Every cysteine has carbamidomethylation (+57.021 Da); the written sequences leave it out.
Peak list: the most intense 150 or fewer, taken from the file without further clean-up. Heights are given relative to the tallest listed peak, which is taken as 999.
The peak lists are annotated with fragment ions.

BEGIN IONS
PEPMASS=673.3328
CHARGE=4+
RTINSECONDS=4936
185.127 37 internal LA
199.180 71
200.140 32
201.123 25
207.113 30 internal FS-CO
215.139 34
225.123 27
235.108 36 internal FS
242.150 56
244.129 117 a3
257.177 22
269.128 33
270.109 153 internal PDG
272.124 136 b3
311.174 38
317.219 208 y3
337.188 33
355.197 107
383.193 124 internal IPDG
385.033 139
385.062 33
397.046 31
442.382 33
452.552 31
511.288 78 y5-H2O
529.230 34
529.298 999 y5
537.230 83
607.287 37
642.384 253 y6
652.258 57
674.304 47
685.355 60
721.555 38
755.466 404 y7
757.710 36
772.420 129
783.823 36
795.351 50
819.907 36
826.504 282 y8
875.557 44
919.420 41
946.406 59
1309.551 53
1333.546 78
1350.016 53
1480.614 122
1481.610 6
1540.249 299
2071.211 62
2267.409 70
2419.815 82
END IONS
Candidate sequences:
1. DGVFSEFFHVNDADGNLALIPDGIK (confidence 0.90)
Mods: none
Mass error: -0.1 ppm
Matched intensity: 55%
Observed mass: 2689.302 Da

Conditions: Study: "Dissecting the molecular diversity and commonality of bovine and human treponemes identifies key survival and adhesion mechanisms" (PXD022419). Recorded for this sample: organism: Treponema phagedenis; material: cell pellet. Protein cleavage by trypsin. Run on Q Exactive.